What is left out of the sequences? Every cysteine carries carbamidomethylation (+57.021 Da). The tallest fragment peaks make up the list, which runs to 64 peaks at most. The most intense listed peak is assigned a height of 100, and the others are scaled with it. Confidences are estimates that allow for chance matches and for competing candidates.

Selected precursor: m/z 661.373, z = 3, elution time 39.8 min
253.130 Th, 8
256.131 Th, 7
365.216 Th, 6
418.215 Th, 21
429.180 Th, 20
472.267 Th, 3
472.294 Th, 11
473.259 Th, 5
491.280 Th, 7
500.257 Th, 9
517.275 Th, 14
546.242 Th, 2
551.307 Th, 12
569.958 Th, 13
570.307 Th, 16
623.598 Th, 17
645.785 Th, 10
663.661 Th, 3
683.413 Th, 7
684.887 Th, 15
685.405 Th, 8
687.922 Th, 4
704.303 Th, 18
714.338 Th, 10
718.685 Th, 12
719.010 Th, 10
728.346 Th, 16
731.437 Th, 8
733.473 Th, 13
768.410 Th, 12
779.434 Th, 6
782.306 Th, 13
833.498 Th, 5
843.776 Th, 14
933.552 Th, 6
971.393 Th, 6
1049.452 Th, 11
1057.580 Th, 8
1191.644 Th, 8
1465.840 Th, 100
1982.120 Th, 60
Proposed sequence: FGVNVPPGIPATTLDEVKK
Match probability: 90%
Could also be: none
Mods: none
Molecular formula: C91H148N22O27
Calculated monoisotopic mass: 1981.0884 Da
Backbone bonds with an ion: 6 of 18
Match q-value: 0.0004
Observed mass: 1981.097 Da
Fragment matches: {"418.215": "b4", "500.257": "b5-NH3", "517.275": "b5", "551.307": "y10^2", "684.887": "y13^2", "731.437": "y6", "768.410": "b8", "1465.840": "y14", "1982.120": "precursor"}

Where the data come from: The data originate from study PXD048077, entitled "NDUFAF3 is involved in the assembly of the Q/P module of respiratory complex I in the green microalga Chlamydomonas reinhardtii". Sample species: Chlamydomonas reinhardtii. The sample: material: purified mitochondria; extract: immunoprecipitation eluate. Digestion: trypsin. The measurements were made on Q Exactive.